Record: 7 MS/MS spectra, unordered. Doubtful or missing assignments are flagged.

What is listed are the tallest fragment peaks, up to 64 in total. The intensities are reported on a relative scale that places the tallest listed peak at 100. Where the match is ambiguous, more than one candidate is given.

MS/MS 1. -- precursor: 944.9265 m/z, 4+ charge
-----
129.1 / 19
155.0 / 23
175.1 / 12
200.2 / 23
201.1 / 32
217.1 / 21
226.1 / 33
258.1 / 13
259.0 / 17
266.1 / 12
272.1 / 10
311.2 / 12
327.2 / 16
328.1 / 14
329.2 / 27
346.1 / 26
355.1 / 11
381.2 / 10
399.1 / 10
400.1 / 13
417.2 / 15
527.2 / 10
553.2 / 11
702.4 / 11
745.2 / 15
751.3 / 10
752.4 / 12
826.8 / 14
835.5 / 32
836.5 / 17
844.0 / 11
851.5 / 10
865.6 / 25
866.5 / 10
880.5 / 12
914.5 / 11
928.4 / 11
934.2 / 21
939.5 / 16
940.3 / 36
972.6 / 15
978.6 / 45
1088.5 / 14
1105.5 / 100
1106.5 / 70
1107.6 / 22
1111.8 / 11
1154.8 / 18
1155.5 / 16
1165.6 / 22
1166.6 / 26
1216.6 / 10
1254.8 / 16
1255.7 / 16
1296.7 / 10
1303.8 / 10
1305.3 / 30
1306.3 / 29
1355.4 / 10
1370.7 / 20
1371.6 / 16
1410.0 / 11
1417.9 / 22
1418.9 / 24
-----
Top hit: not identified

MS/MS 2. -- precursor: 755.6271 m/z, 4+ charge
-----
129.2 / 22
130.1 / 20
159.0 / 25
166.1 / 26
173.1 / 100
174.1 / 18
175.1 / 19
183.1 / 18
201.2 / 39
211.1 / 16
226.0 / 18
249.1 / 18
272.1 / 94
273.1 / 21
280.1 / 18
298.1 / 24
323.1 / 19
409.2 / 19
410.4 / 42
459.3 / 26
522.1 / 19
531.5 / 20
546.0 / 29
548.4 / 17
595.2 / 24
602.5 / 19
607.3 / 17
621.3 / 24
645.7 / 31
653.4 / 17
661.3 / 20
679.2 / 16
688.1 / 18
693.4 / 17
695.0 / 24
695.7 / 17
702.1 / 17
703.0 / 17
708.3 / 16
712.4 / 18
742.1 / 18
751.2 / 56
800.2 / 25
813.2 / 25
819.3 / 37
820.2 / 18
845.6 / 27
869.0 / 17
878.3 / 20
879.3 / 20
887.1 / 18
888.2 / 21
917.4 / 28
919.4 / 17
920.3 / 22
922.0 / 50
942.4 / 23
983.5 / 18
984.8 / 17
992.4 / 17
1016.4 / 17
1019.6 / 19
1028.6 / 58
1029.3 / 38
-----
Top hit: ASTGLGLEHPDTELPLSLAAEPGPARS(+79.97)PR (confidence 99%)
Intensity explained: 25%; Source protein: SH2B adapter protein 3 (Sh2b3, O09039); Order not shown by the fragments: A1-S2, T3-P10, D11-L14, P15-L16, S17-E21, P22-A25, R26-S27
Fragment matches:
-----
129.2 / 22 (none)
130.1 / 20 (none)
159.0 / 25 (b2)
166.1 / 26 (none)
173.1 / 100 (none)
174.1 / 18 (none)
175.1 / 19 (y1)
183.1 / 18 (none)
201.2 / 39 (none)
211.1 / 16 (none)
226.0 / 18 (none)
249.1 / 18 (none)
272.1 / 94 (y2)
273.1 / 21 (none)
280.1 / 18 (none)
298.1 / 24 (none)
323.1 / 19 (none)
409.2 / 19 (none)
410.4 / 42 (y8-98^2)
459.3 / 26 (y8^2 or a6)
522.1 / 19 (none)
531.5 / 20 (none)
546.0 / 29 (none)
548.4 / 17 (none)
595.2 / 24 (y4)
602.5 / 19 (none)
607.3 / 17 (none)
621.3 / 24 (none)
645.7 / 31 (y13-98^2 or b13-18^2)
653.4 / 17 (none)
661.3 / 20 (none)
679.2 / 16 (none)
688.1 / 18 (none)
693.4 / 17 (none)
695.0 / 24 (y13^2)
695.7 / 17 (none)
702.1 / 17 (none)
703.0 / 17 (none)
708.3 / 16 (none)
712.4 / 18 (none)
742.1 / 18 (none)
751.2 / 56 (none)
800.2 / 25 (y15^2)
813.2 / 25 (none)
819.3 / 37 (y8-98)
820.2 / 18 (none)
845.6 / 27 (none)
869.0 / 17 (none)
878.3 / 20 (none)
879.3 / 20 (none)
887.1 / 18 (none)
888.2 / 21 (none)
917.4 / 28 (y8)
919.4 / 17 (none)
920.3 / 22 (none)
922.0 / 50 (none)
942.4 / 23 (none)
983.5 / 18 (none)
984.8 / 17 (none)
992.4 / 17 (none)
1016.4 / 17 (none)
1019.6 / 19 (none)
1028.6 / 58 (none)
1029.3 / 38 (y19^2)
-----

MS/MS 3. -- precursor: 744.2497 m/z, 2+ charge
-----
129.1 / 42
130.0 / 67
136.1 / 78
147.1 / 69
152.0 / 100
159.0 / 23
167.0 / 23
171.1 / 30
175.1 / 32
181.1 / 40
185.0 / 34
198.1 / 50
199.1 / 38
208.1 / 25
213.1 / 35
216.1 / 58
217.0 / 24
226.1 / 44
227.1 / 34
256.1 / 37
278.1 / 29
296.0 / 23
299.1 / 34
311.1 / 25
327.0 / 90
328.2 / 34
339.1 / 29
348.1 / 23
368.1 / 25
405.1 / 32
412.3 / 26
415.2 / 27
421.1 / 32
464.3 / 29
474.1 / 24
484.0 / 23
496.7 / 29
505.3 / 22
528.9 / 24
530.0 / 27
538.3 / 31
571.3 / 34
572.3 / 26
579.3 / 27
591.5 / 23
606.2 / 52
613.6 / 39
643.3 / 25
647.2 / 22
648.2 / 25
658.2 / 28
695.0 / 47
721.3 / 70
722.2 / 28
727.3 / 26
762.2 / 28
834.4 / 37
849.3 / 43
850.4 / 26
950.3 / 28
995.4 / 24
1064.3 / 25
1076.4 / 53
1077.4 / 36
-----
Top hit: SQGS(+79.97)TSNS(+79.97)DWMK (confidence 75%); else SQGS(+79.97)TS(+79.97)NSDWMK (confidence 10%); else S(+79.97)QGSTSNS(+79.97)DWMK (confidence 5%); else SQGST(+79.97)SNS(+79.97)DWMK (confidence 5%)
Source protein: Microtubule-associated protein 1B (Map1b, P14873)
Fragment matches (top candidate):
-----
129.1 / 42 (y1-18)
130.0 / 67 (none)
136.1 / 78 (none)
147.1 / 69 (y1)
152.0 / 100 (none)
159.0 / 23 (immonium W)
167.0 / 23 (none)
171.1 / 30 (none)
175.1 / 32 (none)
181.1 / 40 (none)
185.0 / 34 (none)
198.1 / 50 (b2-18)
199.1 / 38 (none)
208.1 / 25 (none)
213.1 / 35 (none)
216.1 / 58 (b2)
217.0 / 24 (none)
226.1 / 44 (none)
227.1 / 34 (none)
256.1 / 37 (b3-17)
278.1 / 29 (y2)
296.0 / 23 (none)
299.1 / 34 (none)
311.1 / 25 (none)
327.0 / 90 (none)
328.2 / 34 (none)
339.1 / 29 (none)
348.1 / 23 (none)
368.1 / 25 (none)
405.1 / 32 (none)
412.3 / 26 (a4)
415.2 / 27 (none)
421.1 / 32 (none)
464.3 / 29 (y3)
474.1 / 24 (y7^2)
484.0 / 23 (none)
496.7 / 29 (none)
505.3 / 22 (none)
528.9 / 24 (none)
530.0 / 27 (none)
538.3 / 31 (none)
571.3 / 34 (none)
572.3 / 26 (none)
579.3 / 27 (y4)
591.5 / 23 (none)
606.2 / 52 (none)
613.6 / 39 (none)
643.3 / 25 (none)
647.2 / 22 (none)
648.2 / 25 (y5-98)
658.2 / 28 (none)
695.0 / 47 (precursor-98^2)
721.3 / 70 (none)
722.2 / 28 (none)
727.3 / 26 (none)
762.2 / 28 (y6-98)
834.4 / 37 (none)
849.3 / 43 (y7-98)
850.4 / 26 (y7-98 13C)
950.3 / 28 (y8-98)
995.4 / 24 (none)
1064.3 / 25 (none)
1076.4 / 53 (none)
1077.4 / 36 (none)
-----

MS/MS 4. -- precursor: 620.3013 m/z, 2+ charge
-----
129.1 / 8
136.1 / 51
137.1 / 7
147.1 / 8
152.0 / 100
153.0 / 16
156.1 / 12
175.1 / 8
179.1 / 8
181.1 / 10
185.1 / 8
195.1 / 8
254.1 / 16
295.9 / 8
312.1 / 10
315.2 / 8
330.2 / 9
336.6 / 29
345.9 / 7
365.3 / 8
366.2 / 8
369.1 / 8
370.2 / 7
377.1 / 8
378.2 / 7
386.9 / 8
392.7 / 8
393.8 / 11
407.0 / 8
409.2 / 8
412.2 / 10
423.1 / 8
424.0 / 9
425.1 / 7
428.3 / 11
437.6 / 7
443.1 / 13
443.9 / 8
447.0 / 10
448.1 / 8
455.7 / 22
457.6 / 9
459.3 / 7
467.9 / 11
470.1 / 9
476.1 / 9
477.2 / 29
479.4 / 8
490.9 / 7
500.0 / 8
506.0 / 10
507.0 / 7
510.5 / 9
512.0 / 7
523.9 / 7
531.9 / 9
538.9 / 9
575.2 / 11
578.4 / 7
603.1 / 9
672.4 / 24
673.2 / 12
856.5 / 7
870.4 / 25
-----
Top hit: STT(+79.97)PTPSVITR (confidence 75%); else S(+79.97)TTPTPSVITR (confidence 10%); else STTPT(+79.97)PSVITR (confidence 5%)
Source protein: Zinc finger protein 516 (Znf516, Q7TSH3)
Fragment matches (top candidate):
-----
129.1 / 8 (none)
136.1 / 51 (none)
137.1 / 7 (none)
147.1 / 8 (none)
152.0 / 100 (none)
153.0 / 16 (none)
156.1 / 12 (none)
175.1 / 8 (y1)
179.1 / 8 (none)
181.1 / 10 (none)
185.1 / 8 (none)
195.1 / 8 (none)
254.1 / 16 (none)
295.9 / 8 (none)
312.1 / 10 (none)
315.2 / 8 (none)
330.2 / 9 (none)
336.6 / 29 (y6^2)
345.9 / 7 (none)
365.3 / 8 (none)
366.2 / 8 (none)
369.1 / 8 (b4-98)
370.2 / 7 (none)
377.1 / 8 (none)
378.2 / 7 (none)
386.9 / 8 (none)
392.7 / 8 (none)
393.8 / 11 (none)
407.0 / 8 (none)
409.2 / 8 (none)
412.2 / 10 (none)
423.1 / 8 (none)
424.0 / 9 (none)
425.1 / 7 (none)
428.3 / 11 (none)
437.6 / 7 (none)
443.1 / 13 (none)
443.9 / 8 (none)
447.0 / 10 (none)
448.1 / 8 (none)
455.7 / 22 (none)
457.6 / 9 (none)
459.3 / 7 (none)
467.9 / 11 (none)
470.1 / 9 (b5-98)
476.1 / 9 (none)
477.2 / 29 (none)
479.4 / 8 (none)
490.9 / 7 (none)
500.0 / 8 (none)
506.0 / 10 (none)
507.0 / 7 (none)
510.5 / 9 (none)
512.0 / 7 (none)
523.9 / 7 (none)
531.9 / 9 (none)
538.9 / 9 (none)
575.2 / 11 (y5)
578.4 / 7 (none)
603.1 / 9 (none)
672.4 / 24 (y6)
673.2 / 12 (y6 13C)
856.5 / 7 (none)
870.4 / 25 (y8)
-----

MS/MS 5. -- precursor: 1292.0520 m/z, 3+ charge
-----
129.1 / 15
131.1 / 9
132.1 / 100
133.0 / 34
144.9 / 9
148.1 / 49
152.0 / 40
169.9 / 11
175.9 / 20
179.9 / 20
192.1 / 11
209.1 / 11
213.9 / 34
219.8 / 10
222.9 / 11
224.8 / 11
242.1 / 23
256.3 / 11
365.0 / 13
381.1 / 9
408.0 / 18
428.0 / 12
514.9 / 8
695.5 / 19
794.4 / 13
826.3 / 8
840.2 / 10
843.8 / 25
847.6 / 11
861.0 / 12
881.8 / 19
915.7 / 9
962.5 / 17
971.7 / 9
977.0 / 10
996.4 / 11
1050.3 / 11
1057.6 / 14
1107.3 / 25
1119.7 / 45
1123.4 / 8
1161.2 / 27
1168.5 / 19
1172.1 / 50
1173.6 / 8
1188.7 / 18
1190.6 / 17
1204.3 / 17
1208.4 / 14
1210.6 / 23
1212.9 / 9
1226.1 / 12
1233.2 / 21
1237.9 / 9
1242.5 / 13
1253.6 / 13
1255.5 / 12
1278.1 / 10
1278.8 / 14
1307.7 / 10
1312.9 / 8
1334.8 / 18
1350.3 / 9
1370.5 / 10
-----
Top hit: unknown

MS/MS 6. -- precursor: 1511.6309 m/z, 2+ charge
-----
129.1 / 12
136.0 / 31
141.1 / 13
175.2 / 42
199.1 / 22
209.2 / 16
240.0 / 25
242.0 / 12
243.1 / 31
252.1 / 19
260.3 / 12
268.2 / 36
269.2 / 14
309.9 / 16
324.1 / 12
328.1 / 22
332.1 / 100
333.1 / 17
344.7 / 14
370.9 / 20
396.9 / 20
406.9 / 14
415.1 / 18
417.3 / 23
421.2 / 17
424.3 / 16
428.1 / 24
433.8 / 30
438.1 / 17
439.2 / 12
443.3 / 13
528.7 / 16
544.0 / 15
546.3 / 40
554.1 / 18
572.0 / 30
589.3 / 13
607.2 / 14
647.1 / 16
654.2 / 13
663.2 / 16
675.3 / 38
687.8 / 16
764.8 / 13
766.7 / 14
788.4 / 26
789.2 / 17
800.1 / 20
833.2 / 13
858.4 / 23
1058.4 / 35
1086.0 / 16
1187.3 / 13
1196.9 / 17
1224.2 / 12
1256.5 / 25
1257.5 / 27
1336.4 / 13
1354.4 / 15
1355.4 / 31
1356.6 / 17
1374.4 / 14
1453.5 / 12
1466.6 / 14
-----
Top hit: unknown

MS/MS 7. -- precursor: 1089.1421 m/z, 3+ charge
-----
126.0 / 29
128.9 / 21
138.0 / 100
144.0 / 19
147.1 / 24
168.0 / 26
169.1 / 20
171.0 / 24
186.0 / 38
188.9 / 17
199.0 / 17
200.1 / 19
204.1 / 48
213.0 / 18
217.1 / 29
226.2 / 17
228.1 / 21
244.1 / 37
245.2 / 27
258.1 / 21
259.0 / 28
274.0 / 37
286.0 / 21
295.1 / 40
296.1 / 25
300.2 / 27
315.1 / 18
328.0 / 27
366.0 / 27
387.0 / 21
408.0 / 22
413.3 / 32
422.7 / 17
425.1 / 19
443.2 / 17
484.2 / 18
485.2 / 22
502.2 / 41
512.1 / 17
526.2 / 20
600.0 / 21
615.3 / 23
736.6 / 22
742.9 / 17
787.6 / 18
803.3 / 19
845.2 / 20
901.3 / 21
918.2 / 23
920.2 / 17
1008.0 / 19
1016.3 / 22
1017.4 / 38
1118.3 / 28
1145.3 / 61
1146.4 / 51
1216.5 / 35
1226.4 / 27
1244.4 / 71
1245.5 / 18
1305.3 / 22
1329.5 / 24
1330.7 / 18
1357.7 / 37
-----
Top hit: ERTDLTQGDEVIDTTSEAGETSSTSETT(+79.97)PK (confidence 75%); else ERTDLTQGDEVIDTTSEAGETSSTSET(+79.97)TPK (confidence 10%)
Source protein: E3 SUMO-protein ligase RanBP2 (Ranbp2, Q9ERU9)
Fragment matches (top candidate):
-----
126.0 / 29 (none)
128.9 / 21 (none)
138.0 / 100 (none)
144.0 / 19 (none)
147.1 / 24 (y1)
168.0 / 26 (none)
169.1 / 20 (none)
171.0 / 24 (none)
186.0 / 38 (none)
188.9 / 17 (none)
199.0 / 17 (none)
200.1 / 19 (none)
204.1 / 48 (none)
213.0 / 18 (y3^2)
217.1 / 29 (none)
226.2 / 17 (y2-18)
228.1 / 21 (none)
244.1 / 37 (y2)
245.2 / 27 (none)
258.1 / 21 (a2)
259.0 / 28 (none)
274.0 / 37 (none)
286.0 / 21 (b2)
295.1 / 40 (none)
296.1 / 25 (none)
300.2 / 27 (none)
315.1 / 18 (none)
328.0 / 27 (none)
366.0 / 27 (none)
387.0 / 21 (b3)
408.0 / 22 (none)
413.3 / 32 (none)
422.7 / 17 (none)
425.1 / 19 (y3)
443.2 / 17 (none)
484.2 / 18 (b4-18)
485.2 / 22 (b4-17)
502.2 / 41 (b4)
512.1 / 17 (none)
526.2 / 20 (y4)
600.0 / 21 (none)
615.3 / 23 (b5)
736.6 / 22 (none)
742.9 / 17 (none)
787.6 / 18 (none)
803.3 / 19 (none)
845.2 / 20 (none)
901.3 / 21 (none)
918.2 / 23 (none)
920.2 / 17 (none)
1008.0 / 19 (none)
1016.3 / 22 (b9)
1017.4 / 38 (y9)
1118.3 / 28 (y10)
1145.3 / 61 (b10)
1146.4 / 51 (b10 13C)
1216.5 / 35 (none)
1226.4 / 27 (none)
1244.4 / 71 (b11)
1245.5 / 18 (b11 13C)
1305.3 / 22 (none)
1329.5 / 24 (none)
1330.7 / 18 (none)
1357.7 / 37 (b12)
-----

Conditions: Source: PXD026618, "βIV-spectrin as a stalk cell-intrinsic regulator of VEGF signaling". The sample was sourced from Mus musculus. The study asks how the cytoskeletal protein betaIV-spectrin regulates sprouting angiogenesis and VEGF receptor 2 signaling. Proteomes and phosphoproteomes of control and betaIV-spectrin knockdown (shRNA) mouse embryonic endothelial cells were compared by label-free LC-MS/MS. The mass spectrometer used for acquisition was Orbitrap Fusion Lumos. Expect fragment mass errors of up to 0.5 m/z.